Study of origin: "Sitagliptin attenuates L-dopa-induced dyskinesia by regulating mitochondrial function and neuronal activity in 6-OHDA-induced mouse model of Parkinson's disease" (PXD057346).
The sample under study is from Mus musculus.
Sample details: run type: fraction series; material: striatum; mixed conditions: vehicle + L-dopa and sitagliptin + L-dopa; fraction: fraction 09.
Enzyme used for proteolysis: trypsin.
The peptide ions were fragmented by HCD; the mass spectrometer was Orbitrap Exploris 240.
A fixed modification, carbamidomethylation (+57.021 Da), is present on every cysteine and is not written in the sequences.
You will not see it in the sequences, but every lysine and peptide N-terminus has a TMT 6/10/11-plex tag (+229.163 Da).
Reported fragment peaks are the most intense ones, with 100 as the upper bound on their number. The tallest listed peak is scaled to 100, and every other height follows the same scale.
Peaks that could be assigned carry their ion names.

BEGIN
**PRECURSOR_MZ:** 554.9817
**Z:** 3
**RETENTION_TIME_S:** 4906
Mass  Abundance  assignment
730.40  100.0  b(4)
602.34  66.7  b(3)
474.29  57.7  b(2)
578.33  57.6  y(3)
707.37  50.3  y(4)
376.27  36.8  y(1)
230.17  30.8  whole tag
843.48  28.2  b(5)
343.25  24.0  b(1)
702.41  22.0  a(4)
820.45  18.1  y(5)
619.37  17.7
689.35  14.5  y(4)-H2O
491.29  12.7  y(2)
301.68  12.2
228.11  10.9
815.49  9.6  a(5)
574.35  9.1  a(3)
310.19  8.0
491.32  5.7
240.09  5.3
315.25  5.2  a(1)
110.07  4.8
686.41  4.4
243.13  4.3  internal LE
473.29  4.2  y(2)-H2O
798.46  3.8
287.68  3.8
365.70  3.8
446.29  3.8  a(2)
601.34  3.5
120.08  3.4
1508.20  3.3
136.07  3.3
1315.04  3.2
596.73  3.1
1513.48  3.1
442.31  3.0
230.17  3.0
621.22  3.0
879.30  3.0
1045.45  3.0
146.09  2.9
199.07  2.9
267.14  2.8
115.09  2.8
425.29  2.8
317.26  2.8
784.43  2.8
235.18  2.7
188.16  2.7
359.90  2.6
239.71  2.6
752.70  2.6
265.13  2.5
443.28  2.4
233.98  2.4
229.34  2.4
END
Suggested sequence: LMQQLLESDK
Match confidence: confident, 99%
Modifications: only the fixed ones | Calculated mass: 1661.9428 Da | Precursor error: -11.7 ppm | Share of listed intensity explained: 78% | Protein match: Stalled ribosome sensor GCN1 (Gcn1, E9PVA8) | Position in protein: 1381-1390 | Taxon: Mus musculus | Measured neutral mass: 1661.923 Da